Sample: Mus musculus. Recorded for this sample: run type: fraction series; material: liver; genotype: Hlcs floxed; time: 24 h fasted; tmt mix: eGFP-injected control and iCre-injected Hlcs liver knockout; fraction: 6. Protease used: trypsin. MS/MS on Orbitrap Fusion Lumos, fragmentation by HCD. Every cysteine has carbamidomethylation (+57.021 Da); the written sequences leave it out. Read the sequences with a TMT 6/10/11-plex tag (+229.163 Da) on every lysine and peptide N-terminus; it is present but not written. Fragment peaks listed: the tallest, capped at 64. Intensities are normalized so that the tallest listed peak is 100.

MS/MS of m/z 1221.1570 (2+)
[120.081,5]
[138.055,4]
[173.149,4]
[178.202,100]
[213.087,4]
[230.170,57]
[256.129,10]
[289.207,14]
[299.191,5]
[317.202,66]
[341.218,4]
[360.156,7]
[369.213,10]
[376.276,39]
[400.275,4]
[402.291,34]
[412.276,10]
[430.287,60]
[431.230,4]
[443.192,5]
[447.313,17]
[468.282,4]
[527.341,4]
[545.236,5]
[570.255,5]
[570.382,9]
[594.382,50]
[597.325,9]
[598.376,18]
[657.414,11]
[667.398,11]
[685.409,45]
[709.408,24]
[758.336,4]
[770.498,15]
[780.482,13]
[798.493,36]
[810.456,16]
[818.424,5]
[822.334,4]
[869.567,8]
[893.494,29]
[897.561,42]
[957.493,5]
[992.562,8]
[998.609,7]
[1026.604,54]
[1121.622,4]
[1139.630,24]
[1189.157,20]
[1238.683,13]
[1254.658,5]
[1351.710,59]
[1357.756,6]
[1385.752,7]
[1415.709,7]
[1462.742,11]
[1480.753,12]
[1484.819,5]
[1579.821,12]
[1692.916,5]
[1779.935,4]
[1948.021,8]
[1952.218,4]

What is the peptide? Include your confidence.
SLPASLVEPDFVM(+15.99)TDFAK
Estimated confidence: almost certain, 99%

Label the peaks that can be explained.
{"376.276": "y1 +K", "447.313": "y2 +A", "594.382": "y3 +F", "709.408": "y4 +D", "810.456": "y5 +T", "957.493": "y6 +M(+15.99)", "1415.709": "y10", "317.202": "b1 +S", "430.287": "b2 +L", "527.341": "b3 +P", "598.376": "b4 +A", "685.409": "b5 +S", "798.493": "b6 +L", "897.561": "b7 +V", "1026.604": "b8 +E", "1238.683": "b10 +PD", "1385.752": "b11 +F", "1484.819": "b12 +V", "893.494": "y6-CH4SO", "992.562": "y7-CH4SO", "1139.630": "y8-CH4SO", "1254.658": "y9-CH4SO", "1351.710": "y10-CH4SO", "1480.753": "y11-CH4SO", "1579.821": "y12-CH4SO", "1692.916": "y13-CH4SO", "1779.935": "y14-CH4SO", "1948.021": "y16-CH4SO", "412.276": "b2-H2O", "667.398": "b5-H2O", "780.482": "b6-H2O", "289.207": "a1", "402.291": "a2", "570.382": "a4", "657.414": "a5", "770.498": "a6", "869.567": "a7", "998.609": "a8", "1357.756": "a11", "1189.157": "parent-CH4SO^2", "213.087": "int. PD", "256.129": "int. PAS", "360.156": "int. PDF", "369.213": "int. LPAS", "468.282": "int. PASLV", "597.325": "int. PASLVE", "120.081": "imm F", "230.170": "tag ion"}

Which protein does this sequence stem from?
Ubiquitin-like modifier-activating enzyme 1 (Uba1, Q02053), residues 305 to 322.